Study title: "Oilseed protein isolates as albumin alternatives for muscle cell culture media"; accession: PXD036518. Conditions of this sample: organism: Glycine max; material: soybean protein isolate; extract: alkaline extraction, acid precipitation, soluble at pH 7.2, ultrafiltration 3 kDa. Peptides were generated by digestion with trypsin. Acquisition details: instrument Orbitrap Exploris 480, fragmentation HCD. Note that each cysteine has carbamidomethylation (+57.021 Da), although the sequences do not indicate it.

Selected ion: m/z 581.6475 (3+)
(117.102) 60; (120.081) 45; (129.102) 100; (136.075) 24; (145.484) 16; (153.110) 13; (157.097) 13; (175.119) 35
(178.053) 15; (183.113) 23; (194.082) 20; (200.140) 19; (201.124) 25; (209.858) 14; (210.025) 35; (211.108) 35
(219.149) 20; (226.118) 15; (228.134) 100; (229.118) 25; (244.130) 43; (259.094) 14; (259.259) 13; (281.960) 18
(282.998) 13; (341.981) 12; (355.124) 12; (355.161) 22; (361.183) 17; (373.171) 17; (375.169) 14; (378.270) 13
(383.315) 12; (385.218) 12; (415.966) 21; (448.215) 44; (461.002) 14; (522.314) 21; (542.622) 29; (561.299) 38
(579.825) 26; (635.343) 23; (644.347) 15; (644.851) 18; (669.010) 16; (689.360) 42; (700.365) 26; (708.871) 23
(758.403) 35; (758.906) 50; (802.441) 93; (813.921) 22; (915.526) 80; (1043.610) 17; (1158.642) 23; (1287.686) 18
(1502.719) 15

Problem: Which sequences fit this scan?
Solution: VQVEEN[Deamidated]KILQISGER - 99%

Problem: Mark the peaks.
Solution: 175.119 y1 | 183.113 int. IS-H2O | 200.140 a2 | 201.124 int. IS | 211.108 b2-NH3 | 228.134 b2 | 229.118 int. VE | 244.130 int. N[Deamidated]K | 259.094 int. EE | 355.161 int. EN[Deamidated]K-H2O | 361.183 y3 | 373.171 int. EN[Deamidated]K | 448.215 y4 | 522.314 y9²⁺ | 561.299 y5 | 579.825 y10²⁺ | 635.343 y11-H2O²⁺ | 644.347 y11²⁺ | 644.851 y11²⁺ 13C | 689.360 y6 | 708.871 y12²⁺ | 758.403 y13²⁺ | 758.906 y13²⁺ 13C | 802.441 y7 | 813.921 y14-NH3²⁺ | 915.526 y8 | 1158.642 y10 | 1287.686 y11